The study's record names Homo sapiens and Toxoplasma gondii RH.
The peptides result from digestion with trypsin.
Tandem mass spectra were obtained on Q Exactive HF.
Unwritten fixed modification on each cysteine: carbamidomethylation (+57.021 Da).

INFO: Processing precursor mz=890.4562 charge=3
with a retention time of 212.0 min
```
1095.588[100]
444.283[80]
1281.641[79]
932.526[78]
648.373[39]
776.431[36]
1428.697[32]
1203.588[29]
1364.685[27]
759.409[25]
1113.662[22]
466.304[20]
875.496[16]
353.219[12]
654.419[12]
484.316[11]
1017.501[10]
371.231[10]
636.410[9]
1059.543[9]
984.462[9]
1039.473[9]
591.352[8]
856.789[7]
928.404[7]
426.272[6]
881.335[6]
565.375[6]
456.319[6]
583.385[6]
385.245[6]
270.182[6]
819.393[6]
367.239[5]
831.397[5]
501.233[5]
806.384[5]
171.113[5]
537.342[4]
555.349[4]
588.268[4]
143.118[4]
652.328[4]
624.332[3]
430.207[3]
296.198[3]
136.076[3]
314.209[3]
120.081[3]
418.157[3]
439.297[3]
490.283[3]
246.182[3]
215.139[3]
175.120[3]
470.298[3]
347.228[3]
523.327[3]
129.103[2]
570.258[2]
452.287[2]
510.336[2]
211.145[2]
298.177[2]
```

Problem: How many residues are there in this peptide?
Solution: Peptide length = 26 residues.

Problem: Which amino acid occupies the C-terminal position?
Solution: Lysine, K.

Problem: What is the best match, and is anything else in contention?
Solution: GIVTLVAVSDQSAM[+15.9949]GEYGVQGFPTVK (very high, 99%)

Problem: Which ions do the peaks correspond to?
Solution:
- 246.18: y2 +VK
- 347.23: y3 +T
- 444.28: y4 +P
- 591.35: y5 +F
- 648.37: y6 +G
- 776.43: y7 +Q
- 875.50: y8 +V
- 932.53: y9 +G
- 1095.59: y10 +Y
- 1281.64: y12 +GE
- 1428.70: y13 +M[+15.9949]
- 171.11: b2 +GI
- 270.18: b3 +V
- 371.23: b4 +T
- 484.32: b5 +L
- 583.39: b6 +V
- 654.42: b7 +A
- 129.10: y1-H2O
- 426.27: y4-H2O
- 759.41: y7-NH3
- 1364.69: y13-CH4SO
- 353.22: b4-H2O
- 466.30: b5-H2O
- 565.38: b6-H2O
- 636.41: b7-H2O
- 143.12: a2
- 456.32: a5
- 215.14: internal-TL
- 296.20: internal-IVT-H2O
- 298.18: internal-PTV
- 314.21: internal-IVT
- 385.25: internal-TLVA
- 418.16: internal-SDQS
- 430.21: internal-QGFP
- 120.08: imm. F
- 136.08: imm. Y

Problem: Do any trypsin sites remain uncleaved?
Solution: No.

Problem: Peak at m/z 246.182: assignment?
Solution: You are looking at y2 at m/z 246.182, which corresponds to the last 2 residues (VK), charge 1+.

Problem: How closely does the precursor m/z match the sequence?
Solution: From the calculated m/z, 890.4545, an error of +1.9 ppm follows.